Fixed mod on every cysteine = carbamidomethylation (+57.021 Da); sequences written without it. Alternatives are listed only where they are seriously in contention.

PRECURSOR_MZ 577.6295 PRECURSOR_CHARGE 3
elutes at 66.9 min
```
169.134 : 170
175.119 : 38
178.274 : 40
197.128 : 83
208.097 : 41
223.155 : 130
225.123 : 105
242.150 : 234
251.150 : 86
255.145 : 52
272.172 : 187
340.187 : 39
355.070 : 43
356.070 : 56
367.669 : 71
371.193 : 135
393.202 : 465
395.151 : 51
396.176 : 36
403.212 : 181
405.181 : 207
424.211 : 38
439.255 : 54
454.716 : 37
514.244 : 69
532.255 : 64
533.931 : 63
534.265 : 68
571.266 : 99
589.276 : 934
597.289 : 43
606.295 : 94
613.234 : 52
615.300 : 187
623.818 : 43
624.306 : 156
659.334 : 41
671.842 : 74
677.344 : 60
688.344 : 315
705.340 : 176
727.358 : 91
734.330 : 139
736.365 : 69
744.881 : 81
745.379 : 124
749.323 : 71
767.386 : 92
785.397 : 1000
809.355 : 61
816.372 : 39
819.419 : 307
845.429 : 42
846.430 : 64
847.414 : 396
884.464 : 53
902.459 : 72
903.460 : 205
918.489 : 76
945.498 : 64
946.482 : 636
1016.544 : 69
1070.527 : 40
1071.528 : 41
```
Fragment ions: VP-CO internal = 169.134; y1 = 175.119; VP internal = 197.128; b2-NH3 = 225.123; b2 = 242.150; y2-NH3 = 255.145; y2 = 272.172; EIP internal = 340.187; b3 = 371.193; y7++ = 393.202; y3 = 403.212; y4-H2O = 514.244; y4 = 532.255; y5-H2O = 571.266; y5 = 589.276; y11-H2O++ = 615.300; y11++ = 624.306; PE[Cation:Al]LVPV internal = 659.334; y12-H2O++ = 671.842; y6 = 688.344; b6 = 734.330; y13-H2O++ = 736.365; y7-H2O = 767.386; y7 = 785.397; a7 = 819.419; b7 = 847.414; y8 = 884.464; a8 = 918.489; b8 = 946.482
Proposed sequence: LQEIPELVPVGEMPR with an aluminium ion in place of three protons (+23.958 Da); the site is not settled (prob. 90%)
Source protein: Minichromosome maintenance protein 5 (MCM5, P29496)
Position in protein: 258-272
Protein's organism: Saccharomyces cerevisiae
Observed mass: 1729.867 Da

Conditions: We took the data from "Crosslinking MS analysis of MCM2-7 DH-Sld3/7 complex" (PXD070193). The sample derives from Saccharomyces cerevisiae. The proteins were cleaved with trypsin. Instrument: Orbitrap Fusion Lumos.